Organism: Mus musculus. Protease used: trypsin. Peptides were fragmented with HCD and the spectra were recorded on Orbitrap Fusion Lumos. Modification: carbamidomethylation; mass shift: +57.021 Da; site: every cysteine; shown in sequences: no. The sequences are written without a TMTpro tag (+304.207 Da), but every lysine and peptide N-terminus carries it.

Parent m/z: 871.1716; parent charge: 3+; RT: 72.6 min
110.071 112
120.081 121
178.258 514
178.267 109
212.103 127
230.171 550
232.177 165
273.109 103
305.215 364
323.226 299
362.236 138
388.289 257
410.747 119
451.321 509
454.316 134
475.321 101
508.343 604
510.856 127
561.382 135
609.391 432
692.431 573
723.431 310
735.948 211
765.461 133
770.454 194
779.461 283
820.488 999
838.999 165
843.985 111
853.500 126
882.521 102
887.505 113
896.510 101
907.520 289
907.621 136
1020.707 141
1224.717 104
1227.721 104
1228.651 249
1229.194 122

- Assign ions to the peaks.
  120.081  F immonium
212.103  int(PN)
305.215  cleaved tag
362.236  b1
410.747  y5^2
451.321  y1
454.316  b3^2
475.321  b2
508.343  y2
510.856  b4^2
561.382  b5^2
609.391  y3
692.431  b7^2
723.431  y4
735.948  b8^2
770.454  b9-H2O^2
779.461  b9^2
820.488  y5
843.985  b10-H2O^2
887.505  b11-H2O^2
896.510  b11^2
907.520  y6
907.621  b3
1020.707  b4
1228.651  y9

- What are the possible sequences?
  GLKLTFDSSFSPNTGK (99%)

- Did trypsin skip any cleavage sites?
  Yes; the enzyme missed 1, after K3.

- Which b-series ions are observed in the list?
  b1, b2, b3, b4, b5, b7, b8, b9 and b11.

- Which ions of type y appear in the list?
  y1, y2, y3, y4, y5, y6 and y9.

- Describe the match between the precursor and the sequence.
  The theoretical m/z is 871.1686, which gives an error of +3.5 ppm.